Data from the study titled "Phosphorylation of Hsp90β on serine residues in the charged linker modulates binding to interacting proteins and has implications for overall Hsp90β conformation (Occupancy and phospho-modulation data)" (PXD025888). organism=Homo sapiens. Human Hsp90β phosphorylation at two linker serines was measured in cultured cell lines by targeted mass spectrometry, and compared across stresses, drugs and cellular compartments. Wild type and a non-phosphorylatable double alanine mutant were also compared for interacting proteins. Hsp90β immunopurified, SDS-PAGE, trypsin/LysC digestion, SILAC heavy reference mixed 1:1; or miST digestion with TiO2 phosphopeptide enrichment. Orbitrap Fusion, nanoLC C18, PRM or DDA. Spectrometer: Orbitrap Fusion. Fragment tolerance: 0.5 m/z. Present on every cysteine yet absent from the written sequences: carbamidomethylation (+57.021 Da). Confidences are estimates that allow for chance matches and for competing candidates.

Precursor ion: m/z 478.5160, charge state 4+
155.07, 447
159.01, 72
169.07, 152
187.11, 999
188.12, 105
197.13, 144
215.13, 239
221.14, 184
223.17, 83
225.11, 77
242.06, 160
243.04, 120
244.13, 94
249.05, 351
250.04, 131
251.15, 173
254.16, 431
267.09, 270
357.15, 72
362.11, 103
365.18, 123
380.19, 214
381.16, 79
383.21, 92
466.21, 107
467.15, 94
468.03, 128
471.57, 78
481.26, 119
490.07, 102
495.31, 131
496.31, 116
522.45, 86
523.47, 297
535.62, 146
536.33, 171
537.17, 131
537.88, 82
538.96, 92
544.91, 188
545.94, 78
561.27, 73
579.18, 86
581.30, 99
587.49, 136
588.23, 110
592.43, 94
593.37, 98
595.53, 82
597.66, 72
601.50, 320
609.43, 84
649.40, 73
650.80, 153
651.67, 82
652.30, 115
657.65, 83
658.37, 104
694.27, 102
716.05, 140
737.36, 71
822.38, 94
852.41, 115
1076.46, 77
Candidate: TLEHLQLSHDQLLEVK(+8)
Certainty: high
Calculated mass: 1910.0353 Da; Mass error: -0.2 ppm; Bonds covered: 13 of 15; Source protein: Hexokinase-2 (HK2, P52789); Precursor neutral mass: 1910.035 Da; Order not shown by the fragments: T1-L2, L5-Q6
Peak labels:
ion	m/z
y1 +K(+8)	155.07
y2 +V	254.16
y3 +E	383.21
y4^2 +L	249.05
y5 +L	609.43
y6 +Q	737.36
y7 +D	852.41
y8^2 +H	495.31
y9 +S	1076.46
y9^2	538.96
y10^2 +L	595.53
y12^2 +LQ	716.05
y13^3 +H	523.47
b2 +TL	215.13
b4 +EH	481.26
b10^2	588.23
b11^2 +Q	652.30
y3-H2O	365.18
y5-NH3	592.43
b2-H2O	197.13
a2	187.11